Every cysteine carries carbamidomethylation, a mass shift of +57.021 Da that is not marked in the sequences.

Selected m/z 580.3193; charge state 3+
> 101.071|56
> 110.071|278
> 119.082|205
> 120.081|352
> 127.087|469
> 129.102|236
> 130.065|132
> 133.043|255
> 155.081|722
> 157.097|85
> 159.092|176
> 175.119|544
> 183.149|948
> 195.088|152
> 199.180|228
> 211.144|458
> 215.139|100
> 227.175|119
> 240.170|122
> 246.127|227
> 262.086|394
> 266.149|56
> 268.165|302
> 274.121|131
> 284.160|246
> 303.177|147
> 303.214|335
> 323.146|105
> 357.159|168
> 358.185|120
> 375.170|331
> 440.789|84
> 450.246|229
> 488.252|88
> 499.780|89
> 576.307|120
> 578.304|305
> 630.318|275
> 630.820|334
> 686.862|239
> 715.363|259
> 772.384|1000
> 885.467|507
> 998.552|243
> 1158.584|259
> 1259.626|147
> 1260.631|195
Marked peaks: 175.119 (y1 +R), 303.177 (y2 +Q), 450.246 (y3 +F), 578.304 (y4 +Q), 715.363 (y5 +H), 358.185 (y5^2), 772.384 (y6 +G), 885.467 (y7 +L), 998.552 (y8 +L), 499.780 (y8^2), 1158.584 (y9 +C), 1259.626 (y10 +T), 630.318 (y10^2), 686.862 (y11^2 +L), 157.097 (b2 +VG), 129.102 (a2), 127.087 (int(GP-CO)), 155.081 (int(GP)), 183.149 (int(PL-CO)), 195.088 (int(GH)), 199.180 (int(LL-CO)), 211.144 (int(PL)), 215.139 (int(LT)), 227.175 (int(LL)), 246.127 (int(CL-CO)), 262.086 (int(TC)), 268.165 (int(GPL)), 274.121 (int(CL)), 323.146 (int(GHQ)), 357.159 (int(LTC-H2O)), 375.170 (int(LTC)), 488.252 (int(LLTC)), 101.071 (imm(Q)), 110.071 (imm(H)), 120.081 (imm(F)), 133.043 (imm(C(cam))), 630.820 (y10^2 13C), 1260.631 (y10 13C)
Top candidate: VGPLLTCLLGHQFQR
Confidence in the match: confident, 99%
Alternatives: -
PTMs: only the fixed ones; Formula: C78H127N23O20S; Mass error: +0.7 ppm; Explained intensity: 88%; Backbone bonds with an ion: 12 of 14; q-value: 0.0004

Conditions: Sample organism: Rattus norvegicus. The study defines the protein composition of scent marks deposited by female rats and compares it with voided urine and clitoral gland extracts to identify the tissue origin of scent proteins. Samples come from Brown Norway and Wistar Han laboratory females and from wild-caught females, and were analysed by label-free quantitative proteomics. Recorded for this sample: method: nanoLC-MS/MS, data-dependent acquisition, label-free. The sample was digested using trypsin.